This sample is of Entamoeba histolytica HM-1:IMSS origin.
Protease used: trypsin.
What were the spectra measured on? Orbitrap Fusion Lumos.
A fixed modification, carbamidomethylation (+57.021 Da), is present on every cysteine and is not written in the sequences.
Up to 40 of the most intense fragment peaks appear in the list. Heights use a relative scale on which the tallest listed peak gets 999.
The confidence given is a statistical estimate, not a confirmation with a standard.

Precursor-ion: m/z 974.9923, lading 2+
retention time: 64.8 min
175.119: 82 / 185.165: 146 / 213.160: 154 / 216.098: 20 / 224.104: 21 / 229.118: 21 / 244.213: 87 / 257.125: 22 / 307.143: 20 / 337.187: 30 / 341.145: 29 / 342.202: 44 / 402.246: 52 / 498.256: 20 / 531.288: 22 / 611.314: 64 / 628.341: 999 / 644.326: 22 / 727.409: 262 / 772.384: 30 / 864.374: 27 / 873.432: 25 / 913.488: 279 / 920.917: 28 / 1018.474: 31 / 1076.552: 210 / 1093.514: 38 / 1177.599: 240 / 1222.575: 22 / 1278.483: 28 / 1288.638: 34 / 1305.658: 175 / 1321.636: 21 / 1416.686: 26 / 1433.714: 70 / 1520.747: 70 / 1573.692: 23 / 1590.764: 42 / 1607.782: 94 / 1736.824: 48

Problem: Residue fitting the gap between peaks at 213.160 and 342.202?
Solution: Between the peaks lies a gap of 129.042, matching glutamate (E), for which the residue mass is 129.043.

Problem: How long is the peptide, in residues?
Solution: Number of residues: 16.

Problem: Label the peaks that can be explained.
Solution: 628.34 [y(5)] | 913.49 [y(7)] | 727.41 [y(6)] | 1177.60 [y(9)] | 1076.55 [y(8)] | 1305.66 [y(10)] | 213.16 [b(2)] | 185.17 [a(2)] | 1607.78 [y(13)] | 175.12 [y(1)] | 1520.75 [y(12)] | 1433.71 [y(11)] | 611.31 [y(5)-17] | 402.25 [y(3)] | 1736.82 [y(14)] | 342.20 [b(3)] | 1590.76 [y(13)-17] | 1288.64 [y(10)-17] | 1018.47 [b(9)-18] | 772.38 [b(7)] | 341.15 [internal PEN] | 1416.69 [y(11)-17] | 873.43 [b(8)] | 257.13 [internal QQ] | 644.33 [b(6)] | 531.29 [y(4)] | 1222.58 [b(10)] | 229.12 [internal VE] | 1321.64 [b(11)] | 216.10 [internal SQ] | 498.26 [b(5)-18]

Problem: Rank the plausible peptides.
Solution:
#1 LVESSQQTYWVPENIR: 99%

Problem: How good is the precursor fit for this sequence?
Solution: Calculation gives m/z 974.9918, hence an error of +0.5 ppm.

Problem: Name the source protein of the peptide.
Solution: isoleucine--tRNA ligase (EHI_177660, C4LY19), residues 425 to 440.

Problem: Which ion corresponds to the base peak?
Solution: m/z 628.341: y(5), the last 5 residues (PENIR), charge 1+.